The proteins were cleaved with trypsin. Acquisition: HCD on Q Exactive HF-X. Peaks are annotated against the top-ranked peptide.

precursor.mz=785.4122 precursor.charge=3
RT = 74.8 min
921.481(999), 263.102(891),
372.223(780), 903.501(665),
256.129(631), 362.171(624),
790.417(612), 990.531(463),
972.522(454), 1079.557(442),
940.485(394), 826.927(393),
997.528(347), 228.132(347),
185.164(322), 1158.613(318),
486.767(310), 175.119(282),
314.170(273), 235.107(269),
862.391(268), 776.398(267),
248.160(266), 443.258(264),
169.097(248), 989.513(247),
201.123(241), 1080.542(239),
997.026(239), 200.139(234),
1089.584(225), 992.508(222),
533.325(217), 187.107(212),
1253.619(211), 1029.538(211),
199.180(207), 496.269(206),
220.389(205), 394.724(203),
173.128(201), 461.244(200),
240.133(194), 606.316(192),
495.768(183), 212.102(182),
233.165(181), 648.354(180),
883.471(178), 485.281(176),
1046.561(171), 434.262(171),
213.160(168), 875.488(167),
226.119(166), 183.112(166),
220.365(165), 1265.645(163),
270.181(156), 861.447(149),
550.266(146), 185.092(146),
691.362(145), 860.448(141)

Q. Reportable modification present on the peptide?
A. No.

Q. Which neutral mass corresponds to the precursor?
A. M = (m/z − 1.00728) × 3 = 2353.215 Da.

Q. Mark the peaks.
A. y2+ 248.160, y4+ 434.262, y5+ 533.325, y6+ 648.354, y8+ 875.488, y9+ 989.513, y11+ 1253.619, y12++ 691.362, y15++ 826.927, y16++ 883.471, y17++ 940.485, y18++ 997.026, y19++ 1046.561, b2+ 263.102, b3+ 362.171, y7-H2O++ 372.223, a2+ 235.107, y18++ isotope 997.528

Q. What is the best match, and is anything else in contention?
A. FDVINLAAEKTYNNLDVSVTK - 0.99

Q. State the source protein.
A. 5'-AMP-activated protein kinase subunit gamma-1 (PRKAG1, P54619), residues 244 to 264.

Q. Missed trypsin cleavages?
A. n = 1; after K10.